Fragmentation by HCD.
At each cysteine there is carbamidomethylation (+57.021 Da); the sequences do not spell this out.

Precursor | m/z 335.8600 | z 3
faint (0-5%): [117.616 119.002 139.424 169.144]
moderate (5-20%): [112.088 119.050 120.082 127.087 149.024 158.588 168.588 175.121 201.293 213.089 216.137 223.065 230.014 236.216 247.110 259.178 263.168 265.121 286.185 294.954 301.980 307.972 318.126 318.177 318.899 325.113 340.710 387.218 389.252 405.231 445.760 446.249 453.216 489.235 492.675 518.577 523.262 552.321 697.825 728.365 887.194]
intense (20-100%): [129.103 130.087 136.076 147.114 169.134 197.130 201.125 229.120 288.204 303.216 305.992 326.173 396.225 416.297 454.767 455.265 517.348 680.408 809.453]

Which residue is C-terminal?
Residue: lysine (K).

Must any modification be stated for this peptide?
No.

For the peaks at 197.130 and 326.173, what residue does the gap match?
The residue mass of glutamate (E) is 129.043, which matches the gap of 129.043.

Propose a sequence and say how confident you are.
PVEYTLRK (90%)

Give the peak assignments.
680.408 y5, 396.225 y6-H2O(2+), 169.134 a2, 136.076 imm Y, 201.125 internal VE-CO, 416.297 y3, 517.348 y4, 809.453 y6, 229.120 internal VE, 197.130 b2, 326.173 b3, 303.216 y2, 147.114 y1, 130.087 y1-NH3, 455.265 y7(2+) M+1, 454.767 y7(2+), 129.103 y1-H2O, 259.178 y4(2+), 405.231 y6(2+), 247.110 internal YT-H2O, 489.235 b4, 265.121 internal YT, 340.710 y5(2+), 445.760 y7-H2O(2+), 446.249 y7-NH3(2+), 112.088 imm R-NH3

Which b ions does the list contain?
b2, b3 and b4.

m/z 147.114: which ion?
m/z 147.114, ion y1, the last residue (K), charge 1+.

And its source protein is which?
Ribonuclease P protein subunit p20 (POP7, O75817), residues 17 to 24.

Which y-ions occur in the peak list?
y1, y2, y3, y4, y5, y6 and y7.